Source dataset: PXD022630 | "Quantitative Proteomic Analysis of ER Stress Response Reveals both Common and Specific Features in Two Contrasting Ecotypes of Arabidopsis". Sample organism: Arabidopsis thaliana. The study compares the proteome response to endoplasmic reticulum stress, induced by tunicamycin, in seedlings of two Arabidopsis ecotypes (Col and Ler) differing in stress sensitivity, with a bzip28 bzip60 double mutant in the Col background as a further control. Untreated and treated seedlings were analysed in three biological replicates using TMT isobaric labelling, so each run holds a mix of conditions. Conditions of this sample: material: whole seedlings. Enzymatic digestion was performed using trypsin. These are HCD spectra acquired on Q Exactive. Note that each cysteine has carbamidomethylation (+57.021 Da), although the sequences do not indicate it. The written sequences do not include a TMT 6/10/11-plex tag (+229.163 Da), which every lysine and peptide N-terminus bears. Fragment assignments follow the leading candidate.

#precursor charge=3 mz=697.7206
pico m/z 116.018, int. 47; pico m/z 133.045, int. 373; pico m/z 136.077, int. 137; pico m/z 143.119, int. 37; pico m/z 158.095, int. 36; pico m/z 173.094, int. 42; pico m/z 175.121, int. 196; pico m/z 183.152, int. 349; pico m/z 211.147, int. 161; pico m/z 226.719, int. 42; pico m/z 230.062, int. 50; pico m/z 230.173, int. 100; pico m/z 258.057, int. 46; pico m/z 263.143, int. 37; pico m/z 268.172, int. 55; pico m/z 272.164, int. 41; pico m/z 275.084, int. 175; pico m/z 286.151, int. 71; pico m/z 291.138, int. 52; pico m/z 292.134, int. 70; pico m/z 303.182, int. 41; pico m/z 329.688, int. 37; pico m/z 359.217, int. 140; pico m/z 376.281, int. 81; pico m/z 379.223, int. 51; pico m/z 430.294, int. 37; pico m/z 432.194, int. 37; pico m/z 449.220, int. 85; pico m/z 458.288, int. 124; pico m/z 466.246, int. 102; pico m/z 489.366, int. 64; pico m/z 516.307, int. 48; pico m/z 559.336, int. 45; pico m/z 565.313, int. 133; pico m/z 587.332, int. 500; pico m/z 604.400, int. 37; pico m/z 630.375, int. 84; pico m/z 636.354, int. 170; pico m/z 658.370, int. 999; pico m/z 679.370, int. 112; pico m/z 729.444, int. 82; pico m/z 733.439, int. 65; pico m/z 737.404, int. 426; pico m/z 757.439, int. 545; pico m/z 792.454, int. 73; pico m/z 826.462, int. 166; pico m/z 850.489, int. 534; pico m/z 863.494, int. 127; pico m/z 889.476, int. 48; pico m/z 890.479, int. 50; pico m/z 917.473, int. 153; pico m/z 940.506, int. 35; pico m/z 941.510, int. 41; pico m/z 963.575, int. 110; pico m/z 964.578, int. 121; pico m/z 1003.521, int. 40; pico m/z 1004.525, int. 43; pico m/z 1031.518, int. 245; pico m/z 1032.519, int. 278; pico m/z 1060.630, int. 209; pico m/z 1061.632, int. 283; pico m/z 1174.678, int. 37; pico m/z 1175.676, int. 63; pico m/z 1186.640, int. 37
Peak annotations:
175.12  y_1 +R
303.18  y_2 +Q
466.25  y_3 +Y
565.31  y_4 +V
636.35  y_5 +A
737.40  y_6 +T
850.49  y_7 +I
963.58  y_8 +I
1060.63  y_9 +P
1174.68  y_10 +N
359.22  b_1 +E
458.29  b_2 +V
587.33  b_3 +E
658.37  b_4 +A
757.44  b_5 +V
917.47  b_6 +C
1031.52  b_7 +N
158.10  y_1-NH3
449.22  y_3-NH3
430.29  a_2
559.34  a_3
630.38  a_4
729.44  a_5
889.48  a_6
1003.52  a_7
173.09  internal TA
183.15  internal PI-CO
211.15  internal PI
263.14  internal VY
272.16  internal TAV
275.08  internal CN
292.13  internal YQ
133.05  imm C(cam)
136.08  imm Y
230.17  cleaved tag
890.48  a_6 iso1
964.58  y_8 iso1
1004.53  a_7 iso1
1032.52  b_7 iso1
Sequence: EVEAVCNPIITAVYQR
ID confidence: almost certain
Close rivals: none close
Calculated mass: 2090.1033 Da
Share of listed intensity explained: 80%
Residues whose order the peaks leave open: none